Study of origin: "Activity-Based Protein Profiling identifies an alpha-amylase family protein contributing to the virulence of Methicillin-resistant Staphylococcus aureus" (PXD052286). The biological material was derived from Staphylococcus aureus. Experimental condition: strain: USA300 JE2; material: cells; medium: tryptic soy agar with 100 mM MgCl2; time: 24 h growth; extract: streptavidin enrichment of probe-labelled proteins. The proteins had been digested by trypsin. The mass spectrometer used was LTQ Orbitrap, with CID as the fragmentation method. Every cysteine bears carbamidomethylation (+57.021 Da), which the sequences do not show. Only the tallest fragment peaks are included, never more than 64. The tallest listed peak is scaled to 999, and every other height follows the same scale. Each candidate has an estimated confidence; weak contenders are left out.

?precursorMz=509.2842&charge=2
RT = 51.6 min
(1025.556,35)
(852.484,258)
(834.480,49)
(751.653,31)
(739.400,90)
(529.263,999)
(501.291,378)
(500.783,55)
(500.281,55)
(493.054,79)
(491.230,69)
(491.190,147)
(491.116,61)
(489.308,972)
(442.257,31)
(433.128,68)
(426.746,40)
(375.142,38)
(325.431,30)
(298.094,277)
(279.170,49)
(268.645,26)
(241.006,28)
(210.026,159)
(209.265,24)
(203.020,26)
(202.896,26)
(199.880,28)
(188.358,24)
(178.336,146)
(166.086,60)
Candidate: EVSNVPILF
Assignment confidence: 0.60
Not ruled out: none in contention
Observed mass: 1016.554 Da
Marked peaks:
ion	m/z
y1	166.086
y2	279.170
y4	489.308
b5	529.263
b7	739.400
b8	852.484
b8-H2O	834.480
p-H2O²⁺	500.281
p-H2O²⁺ M+1	500.783